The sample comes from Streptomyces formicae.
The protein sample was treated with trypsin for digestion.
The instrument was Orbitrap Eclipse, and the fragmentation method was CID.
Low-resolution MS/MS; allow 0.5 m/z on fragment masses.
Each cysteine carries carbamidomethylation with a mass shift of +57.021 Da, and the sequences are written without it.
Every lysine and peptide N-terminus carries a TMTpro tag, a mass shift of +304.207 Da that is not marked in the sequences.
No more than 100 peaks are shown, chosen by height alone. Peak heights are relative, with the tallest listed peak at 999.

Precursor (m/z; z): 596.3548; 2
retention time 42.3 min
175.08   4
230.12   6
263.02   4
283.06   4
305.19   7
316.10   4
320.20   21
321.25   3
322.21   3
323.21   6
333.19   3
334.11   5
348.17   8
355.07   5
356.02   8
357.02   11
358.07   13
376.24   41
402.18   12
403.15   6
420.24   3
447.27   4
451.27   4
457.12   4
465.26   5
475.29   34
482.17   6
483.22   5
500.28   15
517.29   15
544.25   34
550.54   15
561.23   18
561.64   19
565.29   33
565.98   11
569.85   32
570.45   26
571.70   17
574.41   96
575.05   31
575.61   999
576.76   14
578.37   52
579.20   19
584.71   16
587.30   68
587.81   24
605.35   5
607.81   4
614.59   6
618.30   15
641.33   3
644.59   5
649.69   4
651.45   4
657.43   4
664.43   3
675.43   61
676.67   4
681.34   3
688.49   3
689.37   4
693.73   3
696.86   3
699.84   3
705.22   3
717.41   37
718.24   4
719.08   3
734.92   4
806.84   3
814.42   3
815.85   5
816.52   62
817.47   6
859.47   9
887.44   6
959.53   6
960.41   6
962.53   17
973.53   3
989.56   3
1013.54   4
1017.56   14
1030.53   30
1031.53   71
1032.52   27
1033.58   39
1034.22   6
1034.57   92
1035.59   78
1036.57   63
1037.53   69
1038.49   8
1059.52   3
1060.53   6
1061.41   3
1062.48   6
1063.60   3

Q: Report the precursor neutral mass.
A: That works out to 1190.695 Da: (m/z − 1.00728) × 2.

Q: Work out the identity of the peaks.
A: y7 = 717.41, y8 +V = 816.52, b1 +A = 376.24, b2 +V = 475.29, b3 +V = 574.41, b4 +T = 675.43, parent-H2O²⁺ = 587.30, y7+i = 718.24, y8+i = 817.47

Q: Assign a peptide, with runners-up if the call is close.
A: AVVTPSGTR
Assignment confidence: 99%

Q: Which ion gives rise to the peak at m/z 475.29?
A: m/z 475.29 = b2; the first 2 residues (AV), charge 1+.

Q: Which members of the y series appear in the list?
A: y7 and y8.